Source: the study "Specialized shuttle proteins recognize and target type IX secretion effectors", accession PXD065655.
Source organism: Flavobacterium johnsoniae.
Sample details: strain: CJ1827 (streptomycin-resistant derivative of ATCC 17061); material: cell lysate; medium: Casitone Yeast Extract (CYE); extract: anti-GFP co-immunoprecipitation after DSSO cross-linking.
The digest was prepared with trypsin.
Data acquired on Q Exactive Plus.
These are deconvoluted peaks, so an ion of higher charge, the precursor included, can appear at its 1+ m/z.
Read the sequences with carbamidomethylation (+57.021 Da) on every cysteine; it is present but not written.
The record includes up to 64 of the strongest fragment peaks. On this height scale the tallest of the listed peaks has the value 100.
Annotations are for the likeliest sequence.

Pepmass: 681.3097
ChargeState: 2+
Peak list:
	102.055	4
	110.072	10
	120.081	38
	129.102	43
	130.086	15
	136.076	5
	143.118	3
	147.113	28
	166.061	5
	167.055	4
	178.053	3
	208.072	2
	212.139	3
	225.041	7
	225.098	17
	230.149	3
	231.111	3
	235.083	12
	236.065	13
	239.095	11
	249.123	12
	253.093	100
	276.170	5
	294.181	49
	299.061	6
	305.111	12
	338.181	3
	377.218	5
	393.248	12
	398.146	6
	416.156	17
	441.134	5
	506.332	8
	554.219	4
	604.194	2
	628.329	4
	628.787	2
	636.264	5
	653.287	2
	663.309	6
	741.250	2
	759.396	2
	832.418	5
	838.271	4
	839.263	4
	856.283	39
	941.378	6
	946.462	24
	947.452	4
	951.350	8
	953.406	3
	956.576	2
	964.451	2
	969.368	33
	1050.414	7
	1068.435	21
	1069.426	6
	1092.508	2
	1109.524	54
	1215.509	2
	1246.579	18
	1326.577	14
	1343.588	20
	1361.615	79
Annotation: 147.11 y1; 294.18 y2; 393.25 y3; 506.33 y4; 832.42 y7; 946.46 y8; 1109.52 y9; 1246.58 y10; 253.09 b2; 416.16 b3; 856.28 b7; 969.37 b8; 1068.44 b9; 1215.51 b10; 129.10 y1-H2O; 130.09 y1-NH3; 276.17 y2-H2O; 235.08 b2-H2O; 398.15 b3-H2O; 838.27 b7-H2O; 839.26 b7-NH3; 951.35 b8-H2O; 225.10 a2; 941.38 a8; 1361.62 parent; 441.13 int(NN[Ammonia-loss]ND); 110.07 imm. H; 120.08 imm. F; 136.08 imm. Y
Top hit: DHYNN[Ammonia-loss]NDIVFK
Certainty: unlikely, 30%
Not ruled out: DHYNNN[Ammonia-loss]DIVFK [unlikely, 30%]; DHYN[Ammonia-loss]NNDIVFK [unlikely, 10%]
The doubt is over which residue is modified.